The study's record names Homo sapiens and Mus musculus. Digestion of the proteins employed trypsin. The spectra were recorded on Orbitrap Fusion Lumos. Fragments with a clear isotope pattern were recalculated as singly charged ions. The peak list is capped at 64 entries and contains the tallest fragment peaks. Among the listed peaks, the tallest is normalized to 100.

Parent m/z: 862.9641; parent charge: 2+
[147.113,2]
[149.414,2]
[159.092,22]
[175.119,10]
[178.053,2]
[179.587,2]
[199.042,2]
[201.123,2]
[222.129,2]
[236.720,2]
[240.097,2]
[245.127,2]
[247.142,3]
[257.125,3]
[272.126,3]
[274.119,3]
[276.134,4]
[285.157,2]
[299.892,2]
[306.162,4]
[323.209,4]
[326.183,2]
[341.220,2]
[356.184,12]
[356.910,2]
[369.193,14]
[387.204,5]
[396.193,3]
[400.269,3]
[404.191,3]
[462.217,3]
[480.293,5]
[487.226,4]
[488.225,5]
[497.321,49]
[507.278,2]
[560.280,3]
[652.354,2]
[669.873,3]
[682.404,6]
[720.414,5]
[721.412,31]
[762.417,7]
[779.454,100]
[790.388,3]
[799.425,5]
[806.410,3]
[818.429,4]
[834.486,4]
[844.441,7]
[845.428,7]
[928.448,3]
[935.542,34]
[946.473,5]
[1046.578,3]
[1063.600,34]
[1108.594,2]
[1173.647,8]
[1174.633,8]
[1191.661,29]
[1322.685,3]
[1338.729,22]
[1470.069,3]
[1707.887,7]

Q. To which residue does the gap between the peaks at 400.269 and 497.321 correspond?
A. Spacing 97.052 -> proline (P), residue mass 97.053.

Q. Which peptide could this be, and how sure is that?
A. LSWFQQK(+27.99)PGQPPKR
Estimated probability: 90%

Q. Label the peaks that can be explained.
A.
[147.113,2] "?"
[149.414,2] "?"
[159.092,22] "imm(W)"
[175.119,10] "y1"
[178.053,2] "?"
[179.587,2] "?"
[199.042,2] "?"
[201.123,2] "b2"
[222.129,2] "?"
[236.720,2] "?"
[240.097,2] "?"
[245.127,2] "?"
[247.142,3] "?"
[257.125,3] "int(QQ)"
[272.126,3] "?"
[274.119,3] "int(SW)"
[276.134,4] "int(FQ)"
[285.157,2] "int(QK(+27.99))"
[299.892,2] "?"
[306.162,4] "?"
[323.209,4] "int(PPK)"
[326.183,2] "?"
[341.220,2] "?"
[356.184,12] "?"
[356.910,2] "?"
[369.193,14] "b3-H2O"
[387.204,5] "b3"
[396.193,3] "?"
[400.269,3] "y3"
[404.191,3] "int(FQQ)"
[462.217,3] "int(WFQ)"
[480.293,5] "y4-NH3"
[487.226,4] "?"
[488.225,5] "?"
[497.321,49] "y4"
[507.278,2] "?"
[560.280,3] "int(FQQK(+27.99))"
[652.354,2] "?"
[669.873,3] "y11++"
[682.404,6] "y6"
[720.414,5] "?"
[721.412,31] "?"
[762.417,7] "y7-NH3"
[779.454,100] "y7"
[790.388,3] "b6"
[799.425,5] "?"
[806.410,3] "y13++"
[818.429,4] "?"
[834.486,4] "?"
[844.441,7] "?"
[845.428,7] "?"
[928.448,3] "?"
[935.542,34] "y8"
[946.473,5] "b7"
[1046.578,3] "y9-NH3"
[1063.600,34] "y9"
[1108.594,2] "?"
[1173.647,8] "?"
[1174.633,8] "y10-NH3"
[1191.661,29] "y10"
[1322.685,3] "?"
[1338.729,22] "y11"
[1470.069,3] "?"
[1707.887,7] "?"

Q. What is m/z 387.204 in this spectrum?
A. Ion: b3. m/z: 387.204. Corresponds to the first 3 residues (LSW), charge 1+.

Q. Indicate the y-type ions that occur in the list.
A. y1, y3, y4, y6, y7, y8, y9, y10, y11 and y13.

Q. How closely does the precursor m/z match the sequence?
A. By calculation the m/z is 862.9652, which means an error of -1.3 ppm.